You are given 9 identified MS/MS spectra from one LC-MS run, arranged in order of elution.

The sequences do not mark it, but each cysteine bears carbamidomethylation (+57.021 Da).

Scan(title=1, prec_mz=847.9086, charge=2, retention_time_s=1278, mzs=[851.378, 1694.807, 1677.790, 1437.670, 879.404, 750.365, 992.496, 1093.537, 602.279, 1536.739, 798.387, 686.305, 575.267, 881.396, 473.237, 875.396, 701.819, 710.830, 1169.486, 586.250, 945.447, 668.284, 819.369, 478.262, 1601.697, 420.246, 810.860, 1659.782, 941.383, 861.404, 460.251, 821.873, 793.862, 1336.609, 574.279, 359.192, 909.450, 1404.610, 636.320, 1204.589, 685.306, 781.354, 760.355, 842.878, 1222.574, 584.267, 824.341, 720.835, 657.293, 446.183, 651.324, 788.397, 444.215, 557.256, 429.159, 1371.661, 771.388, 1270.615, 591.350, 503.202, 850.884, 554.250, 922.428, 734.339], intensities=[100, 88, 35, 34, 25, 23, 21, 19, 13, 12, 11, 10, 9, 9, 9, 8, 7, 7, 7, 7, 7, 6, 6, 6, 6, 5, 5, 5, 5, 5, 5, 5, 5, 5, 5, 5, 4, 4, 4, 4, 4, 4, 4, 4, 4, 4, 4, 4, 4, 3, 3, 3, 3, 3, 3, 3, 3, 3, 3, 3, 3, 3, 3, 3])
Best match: SAVTNETLENTDSSVK - 99%
Molecular formula: C68H115N19O31 | Monoisotopic mass: 1693.8006 Da | Share of listed intensity explained: 48% | Taxon: Flavobacterium johnsoniae
Fragment annotation: precursor at 1694.807, y13 at 1437.670, y8 at 879.404, y7 at 750.365, y9 at 992.496, y10 at 1093.537, b6 at 602.279, y14 at 1536.739, b7-NH3 at 686.305, b5 at 473.237, y13-NH3^2 at 710.830, b9 at 945.447, y4 at 420.246, y8-H2O at 861.404, y12 at 1336.609, a6 at 574.279, b4 at 359.192, y6 at 636.320, y14-NH3^2 at 760.355, y11 at 1222.574, b6-H2O at 584.267

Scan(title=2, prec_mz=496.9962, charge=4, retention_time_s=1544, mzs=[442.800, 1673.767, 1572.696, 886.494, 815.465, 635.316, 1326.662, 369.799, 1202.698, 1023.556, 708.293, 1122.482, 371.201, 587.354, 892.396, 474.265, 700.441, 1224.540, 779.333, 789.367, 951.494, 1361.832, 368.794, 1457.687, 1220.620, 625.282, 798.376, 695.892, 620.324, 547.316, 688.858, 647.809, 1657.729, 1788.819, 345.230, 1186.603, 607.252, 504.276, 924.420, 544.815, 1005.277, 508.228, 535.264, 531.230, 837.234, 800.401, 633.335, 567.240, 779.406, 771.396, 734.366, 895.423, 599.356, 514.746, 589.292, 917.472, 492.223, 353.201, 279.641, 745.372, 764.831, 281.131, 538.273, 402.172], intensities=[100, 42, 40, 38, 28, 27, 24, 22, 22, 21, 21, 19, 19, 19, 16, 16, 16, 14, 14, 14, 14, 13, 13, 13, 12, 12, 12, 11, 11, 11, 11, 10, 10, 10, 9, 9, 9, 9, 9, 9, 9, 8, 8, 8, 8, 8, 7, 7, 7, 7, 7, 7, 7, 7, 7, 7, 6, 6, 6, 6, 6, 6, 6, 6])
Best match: VVLTDYRGDAPYTYHSK - 99%
Molecular formula: C90H133N23O28 | Monoisotopic mass: 1983.9690 Da | Share of listed intensity explained: 23% | Taxon: Flavobacterium johnsoniae
Fragment annotation: y14 at 1673.767, y13 at 1572.696, b8-H2O at 886.494, y5 at 635.316, y3 at 371.201, y12 at 1457.687, y6 at 798.376, y11^2 at 647.809, y7 at 895.423

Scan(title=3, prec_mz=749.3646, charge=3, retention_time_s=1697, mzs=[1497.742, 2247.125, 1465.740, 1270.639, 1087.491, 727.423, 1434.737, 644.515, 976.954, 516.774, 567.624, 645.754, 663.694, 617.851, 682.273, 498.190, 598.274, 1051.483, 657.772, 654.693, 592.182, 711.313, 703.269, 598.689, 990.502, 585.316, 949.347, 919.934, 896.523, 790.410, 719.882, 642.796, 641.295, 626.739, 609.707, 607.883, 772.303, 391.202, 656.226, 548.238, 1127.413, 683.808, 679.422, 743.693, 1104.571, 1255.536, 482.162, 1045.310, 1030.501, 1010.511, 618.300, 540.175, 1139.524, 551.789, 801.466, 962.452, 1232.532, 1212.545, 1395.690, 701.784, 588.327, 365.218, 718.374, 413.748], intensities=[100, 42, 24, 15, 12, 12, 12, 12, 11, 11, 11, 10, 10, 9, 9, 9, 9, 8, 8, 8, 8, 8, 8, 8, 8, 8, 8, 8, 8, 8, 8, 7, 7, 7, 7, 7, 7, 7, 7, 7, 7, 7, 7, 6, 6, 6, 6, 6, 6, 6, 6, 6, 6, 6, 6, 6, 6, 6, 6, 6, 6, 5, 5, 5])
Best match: FRPNIVVSTENAHEEDNFK - 90%
Molecular formula: C98H148N28O33 | Monoisotopic mass: 2245.0764 Da | Share of listed intensity explained: 10% | Taxon: Flavobacterium johnsoniae
Fragment annotation: b13 at 1465.740, b6 at 727.423, b17^2 at 976.954, b16^2 at 919.934, precursor-NH3^3 at 743.693, b7^2 at 413.748

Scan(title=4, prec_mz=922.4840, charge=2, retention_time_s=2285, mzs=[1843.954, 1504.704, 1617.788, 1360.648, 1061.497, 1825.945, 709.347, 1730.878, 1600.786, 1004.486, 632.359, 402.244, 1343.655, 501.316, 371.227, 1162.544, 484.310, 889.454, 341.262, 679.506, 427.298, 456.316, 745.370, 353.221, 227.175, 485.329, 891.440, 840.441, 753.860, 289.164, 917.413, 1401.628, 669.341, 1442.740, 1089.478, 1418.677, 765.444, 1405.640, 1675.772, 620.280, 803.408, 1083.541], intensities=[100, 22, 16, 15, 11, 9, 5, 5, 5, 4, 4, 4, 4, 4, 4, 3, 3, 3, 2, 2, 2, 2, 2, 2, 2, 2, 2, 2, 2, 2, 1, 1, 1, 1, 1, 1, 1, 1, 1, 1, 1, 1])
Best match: ILISGPTTGDQEMVLNR - 99%
Molecular formula: C78H134N22O27S | Monoisotopic mass: 1842.9509 Da | Share of listed intensity explained: 86% | Taxon: Flavobacterium johnsoniae
Fragment annotation: precursor at 1843.954, y14 at 1504.704, y15 at 1617.788, y12 at 1360.648, y9 at 1061.497, y13^2 at 709.347, y16 at 1730.878, y15-NH3 at 1600.786, y8 at 1004.486, y5 at 632.359, y3 at 402.244, b13 at 1343.655, y4 at 501.316, internal-LISG at 371.227, y10 at 1162.544, b5 at 484.310, y7 at 889.454, b4 at 427.298, a5 at 456.316, b2 at 227.175, y2 at 289.164, b14 at 1442.740, b8-H2O at 765.444

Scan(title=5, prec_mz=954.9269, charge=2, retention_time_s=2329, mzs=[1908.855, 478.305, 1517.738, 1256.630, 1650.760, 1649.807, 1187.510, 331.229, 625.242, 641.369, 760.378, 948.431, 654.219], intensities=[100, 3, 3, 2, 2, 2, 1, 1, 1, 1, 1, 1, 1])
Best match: MEMNFNEEDKYFLAK - 90%
Molecular formula: C85H125N19O27S2 | Monoisotopic mass: 1907.8434 Da | Share of listed intensity explained: 91% | Taxon: Flavobacterium johnsoniae
Fragment annotation: precursor at 1908.855, y4 at 478.305, y12 at 1517.738, y10 at 1256.630, y5 at 641.369

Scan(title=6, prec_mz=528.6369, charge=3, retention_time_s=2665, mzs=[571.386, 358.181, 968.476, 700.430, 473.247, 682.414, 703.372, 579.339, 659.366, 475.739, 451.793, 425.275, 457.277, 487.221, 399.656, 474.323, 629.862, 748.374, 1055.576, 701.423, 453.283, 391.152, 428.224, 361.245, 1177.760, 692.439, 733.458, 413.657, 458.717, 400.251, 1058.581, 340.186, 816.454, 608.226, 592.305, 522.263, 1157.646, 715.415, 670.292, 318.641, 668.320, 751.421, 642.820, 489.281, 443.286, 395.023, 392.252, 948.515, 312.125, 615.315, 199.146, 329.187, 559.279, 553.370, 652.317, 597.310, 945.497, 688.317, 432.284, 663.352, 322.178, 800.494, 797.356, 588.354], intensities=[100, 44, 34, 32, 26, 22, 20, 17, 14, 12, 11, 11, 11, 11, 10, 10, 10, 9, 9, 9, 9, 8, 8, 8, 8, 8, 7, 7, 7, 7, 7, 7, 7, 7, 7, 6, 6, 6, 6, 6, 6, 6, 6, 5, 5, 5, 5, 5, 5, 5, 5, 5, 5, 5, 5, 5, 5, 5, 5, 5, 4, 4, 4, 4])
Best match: LDVVVLELDVEGRK - 90%
Molecular formula: C70H122N18O23 | Monoisotopic mass: 1582.8930 Da | Share of listed intensity explained: 14% | Taxon: Flavobacterium johnsoniae
Fragment annotation: y8^2 at 473.247, y6 at 703.372, y10^2 at 579.339, y9 at 1058.581, y7 at 816.454, y10 at 1157.646, y4 at 489.281, y8 at 945.497, y5 at 588.354

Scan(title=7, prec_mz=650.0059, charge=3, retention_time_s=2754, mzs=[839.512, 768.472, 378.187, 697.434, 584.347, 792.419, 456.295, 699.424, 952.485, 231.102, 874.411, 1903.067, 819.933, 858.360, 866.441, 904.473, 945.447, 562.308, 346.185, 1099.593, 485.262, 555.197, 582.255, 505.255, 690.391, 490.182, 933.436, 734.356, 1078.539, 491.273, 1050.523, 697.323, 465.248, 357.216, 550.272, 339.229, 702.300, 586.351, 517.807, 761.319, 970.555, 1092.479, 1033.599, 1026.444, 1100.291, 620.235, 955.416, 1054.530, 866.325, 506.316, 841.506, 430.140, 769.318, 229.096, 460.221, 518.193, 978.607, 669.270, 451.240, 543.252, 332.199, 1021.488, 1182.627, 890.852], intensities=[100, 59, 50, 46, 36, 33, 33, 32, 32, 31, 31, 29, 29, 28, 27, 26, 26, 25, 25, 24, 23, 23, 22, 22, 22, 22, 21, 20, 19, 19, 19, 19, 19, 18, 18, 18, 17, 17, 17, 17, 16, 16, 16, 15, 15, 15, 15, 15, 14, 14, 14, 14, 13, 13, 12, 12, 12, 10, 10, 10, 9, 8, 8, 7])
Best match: VMFIATSNNMAAIQPALR - 99%
Molecular formula: C85H142N24O24S2 | Monoisotopic mass: 1947.0070 Da | Share of listed intensity explained: 29% | Taxon: Flavobacterium johnsoniae
Fragment annotation: y8 at 839.512, y7 at 768.472, b3 at 378.187, y6 at 697.434, y5 at 584.347, y4 at 456.295, b5 at 562.308, b4 at 491.273, y9 at 970.555, b10-NH3 at 1092.479, internal-FIA at 332.199

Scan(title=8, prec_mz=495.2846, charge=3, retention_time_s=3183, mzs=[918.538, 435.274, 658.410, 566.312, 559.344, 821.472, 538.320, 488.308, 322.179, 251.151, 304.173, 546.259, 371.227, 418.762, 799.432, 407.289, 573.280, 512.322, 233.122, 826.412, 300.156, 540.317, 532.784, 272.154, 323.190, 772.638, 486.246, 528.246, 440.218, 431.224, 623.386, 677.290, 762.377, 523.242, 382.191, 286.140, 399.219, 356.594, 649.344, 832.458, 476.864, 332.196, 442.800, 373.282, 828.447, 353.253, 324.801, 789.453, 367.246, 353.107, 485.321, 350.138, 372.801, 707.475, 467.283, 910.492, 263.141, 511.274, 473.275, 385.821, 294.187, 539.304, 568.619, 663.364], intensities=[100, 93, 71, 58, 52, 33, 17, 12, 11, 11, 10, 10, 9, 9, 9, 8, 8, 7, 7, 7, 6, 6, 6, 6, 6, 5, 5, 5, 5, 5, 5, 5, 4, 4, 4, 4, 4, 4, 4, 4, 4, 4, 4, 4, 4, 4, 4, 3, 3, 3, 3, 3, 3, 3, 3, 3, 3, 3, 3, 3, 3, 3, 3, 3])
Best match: HLALMPYVADLLK - 99%
Molecular formula: C70H114N16O17S | Monoisotopic mass: 1482.8269 Da | Share of listed intensity explained: 68% | Taxon: Flavobacterium johnsoniae
Fragment annotation: y8 at 918.538, b4 at 435.274, y6 at 658.410, b5 at 566.312, y5 at 559.344, y7 at 821.472, a5 at 538.320, y4 at 488.308, b2 at 251.151, b3-H2O at 304.173, internal-PYVAD at 546.259, internal-ADL at 300.156, internal-VAD at 286.140, y3 at 373.282, internal-YV at 263.141, a3 at 294.187, b6 at 663.364

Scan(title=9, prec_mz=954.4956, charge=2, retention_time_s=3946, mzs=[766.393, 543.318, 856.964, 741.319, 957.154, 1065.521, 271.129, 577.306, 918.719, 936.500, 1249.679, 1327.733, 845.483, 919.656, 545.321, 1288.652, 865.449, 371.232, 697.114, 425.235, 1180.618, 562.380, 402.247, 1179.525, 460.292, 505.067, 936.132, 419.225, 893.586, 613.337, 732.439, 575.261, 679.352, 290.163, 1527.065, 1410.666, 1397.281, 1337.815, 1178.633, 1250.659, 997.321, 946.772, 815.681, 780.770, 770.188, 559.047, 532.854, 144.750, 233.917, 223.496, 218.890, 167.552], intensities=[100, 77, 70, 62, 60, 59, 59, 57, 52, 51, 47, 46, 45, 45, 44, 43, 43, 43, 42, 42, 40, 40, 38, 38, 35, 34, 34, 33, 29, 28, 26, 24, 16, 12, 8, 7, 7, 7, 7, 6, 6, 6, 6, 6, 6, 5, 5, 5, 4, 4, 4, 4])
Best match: (-17.03)-QSLLFSALEAVSYNINR - 99%
Molecular formula: C86H134N22O27 | Monoisotopic mass: 1906.9789 Da | Share of listed intensity explained: 22% | Taxon: Flavobacterium johnsoniae
Fragment annotation: y6 at 766.393, y9 at 1065.521, y8 at 936.500, y7 at 865.449, b4 at 425.235, y3 at 402.247, y5 at 679.352, y10 at 1178.633

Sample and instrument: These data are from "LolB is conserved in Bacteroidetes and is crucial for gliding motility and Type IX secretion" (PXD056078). Source species: Flavobacterium johnsoniae. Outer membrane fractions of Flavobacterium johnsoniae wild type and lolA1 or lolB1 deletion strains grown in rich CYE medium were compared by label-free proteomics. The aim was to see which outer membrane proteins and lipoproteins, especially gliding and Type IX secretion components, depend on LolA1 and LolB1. Cleavage enzyme: trypsin. Data were collected on timsTOF Pro.